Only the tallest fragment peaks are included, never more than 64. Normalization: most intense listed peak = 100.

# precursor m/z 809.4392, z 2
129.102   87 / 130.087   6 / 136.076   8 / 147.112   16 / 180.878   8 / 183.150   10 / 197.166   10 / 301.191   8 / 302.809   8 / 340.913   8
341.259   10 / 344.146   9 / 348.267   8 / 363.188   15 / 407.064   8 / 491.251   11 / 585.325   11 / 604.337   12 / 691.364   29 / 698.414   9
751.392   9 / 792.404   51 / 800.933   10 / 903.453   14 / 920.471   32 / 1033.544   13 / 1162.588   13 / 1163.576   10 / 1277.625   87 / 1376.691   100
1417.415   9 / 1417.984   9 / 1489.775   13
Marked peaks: 129.102 = y1-H2O | 130.087 = y1-NH3 | 147.112 = y1 | 341.259 = b3 | 344.146 = internal-VDE | 363.188 = y3 | 491.251 = y4 | 585.325 = b5 | 604.337 = y5 | 691.364 = y6 | 698.414 = b6 | 792.404 = y7 | 800.933 = p-NH3^2+ | 903.453 = y8-NH3 | 920.471 = y8 | 1033.544 = y9 | 1162.588 = y10 | 1277.625 = y11 | 1376.691 = y12 | 1489.775 = y13
Candidates, best first:
1. KLVDELQTSLQSEK (prob. 99%)
Mods: none
Molecular formula: C69H120N18O26
Precursor error: +1.1 ppm
Bond coverage: 12 of 13
Source protein: Thyroid receptor-interacting protein 11-like isoform X1 (LOC113505488, A0A7E5WV30)
Position in protein: 63-76
Organism: Trichoplusia ni
Residues whose order the peaks leave open: S12-E13

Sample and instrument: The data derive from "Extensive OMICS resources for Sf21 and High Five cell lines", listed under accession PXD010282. Species listed for the study: Spodoptera frugiperda and Trichoplusia ni. The sample: strain: High Five; material: cells; extract: tryptic peptides, high pH reversed-phase prefractionated; method: MaxQuant Andromeda peak list, HCD FTMS. Cleavage enzyme: trypsin. Processing: isotope clusters collapsed and converted to charge 1; other peaks left as measured.